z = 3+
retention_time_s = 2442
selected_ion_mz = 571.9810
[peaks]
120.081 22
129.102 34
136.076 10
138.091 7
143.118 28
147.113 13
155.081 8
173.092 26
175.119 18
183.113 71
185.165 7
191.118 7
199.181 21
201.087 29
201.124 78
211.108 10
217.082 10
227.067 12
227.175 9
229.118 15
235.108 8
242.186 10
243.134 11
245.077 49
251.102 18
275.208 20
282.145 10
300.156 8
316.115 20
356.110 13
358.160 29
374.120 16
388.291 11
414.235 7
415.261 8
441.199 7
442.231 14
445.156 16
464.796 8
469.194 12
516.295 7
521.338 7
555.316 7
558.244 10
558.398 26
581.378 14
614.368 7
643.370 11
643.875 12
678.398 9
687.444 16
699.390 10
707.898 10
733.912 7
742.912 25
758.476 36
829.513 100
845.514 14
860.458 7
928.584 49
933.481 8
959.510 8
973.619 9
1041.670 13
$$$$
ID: EVAEDELVAAEGLLKK, very strong, 99%
Modified residues: none; Molecular formula: C75H128N18O27; Calculated mass: 1712.9196 Da; Precursor mass error: +0.9 ppm; Bond coverage: 12 of 15; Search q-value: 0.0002; Residues whose order the peaks leave open: E1-V2, D5-E6, G12-L13
What each peak is: 129.102 -> y1-H2O, 147.113 -> y1, 201.124 -> a2, 211.108 -> b2-H2O, 229.118 -> b2, 275.208 -> y2, 282.145 -> b3-H2O, 300.156 -> b3, 316.115 -> int(AED), 356.110 -> int(EDE-H2O), 358.160 -> int(DEL), 374.120 -> int(EDE), 388.291 -> y3, 415.261 -> y8++, 445.156 -> int(AEDE), 464.796 -> y9++, 521.338 -> y10++, 558.398 -> y5, 643.370 -> y12++, 643.875 -> y12++ isotope, 687.444 -> y6, 707.898 -> y13++, 758.476 -> y7, 829.513 -> y8, 928.584 -> y9, 1041.670 -> y10

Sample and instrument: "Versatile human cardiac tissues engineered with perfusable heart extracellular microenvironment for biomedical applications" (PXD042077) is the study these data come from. Sampled organism(s): Sus scrofa domesticus. Experimental condition: material: decellularized heart extracellular matrix hydrogel. The proteins had been digested by trypsin. Fragmentation was carried out by HCD, with Q Exactive HF as the instrument.